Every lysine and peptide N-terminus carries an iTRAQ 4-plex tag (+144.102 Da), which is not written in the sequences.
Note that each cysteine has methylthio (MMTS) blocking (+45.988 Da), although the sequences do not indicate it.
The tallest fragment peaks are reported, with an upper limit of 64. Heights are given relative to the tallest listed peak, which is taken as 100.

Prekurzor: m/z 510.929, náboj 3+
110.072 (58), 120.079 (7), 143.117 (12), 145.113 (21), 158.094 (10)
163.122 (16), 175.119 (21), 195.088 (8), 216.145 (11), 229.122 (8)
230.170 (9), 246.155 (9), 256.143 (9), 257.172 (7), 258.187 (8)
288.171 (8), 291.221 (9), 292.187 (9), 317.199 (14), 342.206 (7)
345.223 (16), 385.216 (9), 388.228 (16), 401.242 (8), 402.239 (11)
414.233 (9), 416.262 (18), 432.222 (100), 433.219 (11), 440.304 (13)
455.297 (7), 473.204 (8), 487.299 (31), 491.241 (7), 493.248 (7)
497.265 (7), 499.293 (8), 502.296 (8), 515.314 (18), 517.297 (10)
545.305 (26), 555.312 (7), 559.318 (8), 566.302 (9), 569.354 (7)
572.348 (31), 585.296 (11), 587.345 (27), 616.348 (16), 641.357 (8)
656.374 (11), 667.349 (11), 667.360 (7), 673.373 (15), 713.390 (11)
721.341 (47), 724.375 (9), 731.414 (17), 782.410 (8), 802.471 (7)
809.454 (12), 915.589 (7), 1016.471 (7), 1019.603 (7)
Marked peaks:
175.119: y1 +R
345.223: y3 +AV
402.239: y4 +G
572.348: y6 +GL
721.341: y7 +C
216.145: b1 +A
317.199: b2 +T
432.222: b3 +D
545.305: b4 +I
616.348: b5 +A
673.373: b6 +G
158.094: y1-NH3
385.216: y4-NH3
195.088: internal GH
110.072: immonium H
Candidate: ATDIAGHCGLGAVR
Est. probability: 0.99
Mods: only the fixed ones | Chemical formula: C60[13C]3H107N20[15N]O19S2 | Calculated mass: 1529.7565 Da | Share of listed intensity explained: 43% | Backbone bonds with an ion: 11 of 13 | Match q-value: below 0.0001 | Observed mass: 1529.765 Da | Residues the ladder does not order: G9-L10, A12-V13

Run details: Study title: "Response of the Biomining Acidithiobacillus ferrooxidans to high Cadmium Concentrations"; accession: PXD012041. The specimen is from Acidithiobacillus ferrooxidans ATCC 53993. The study asks how the biomining acidophile Acidithiobacillus ferrooxidans ATCC 53993 copes with high cadmium concentrations. Cells grown without cadmium, cells adapted to 100 mM CdSO4 and cells given a 60 min shock in 75 mM CdSO4 were compared by iTRAQ 4-plex quantitative proteomics. The three labelled samples were pooled into one mix, which was injected three times as technical replicates. Experimental condition: strain: ATCC 53993; material: cells; itraq mix: control (114), adapted to 100 mM CdSO4 (115), 60 min shock in 75 mM CdSO4 (116). The proteins were cleaved with trypsin. Source instrument: TripleTOF 5600.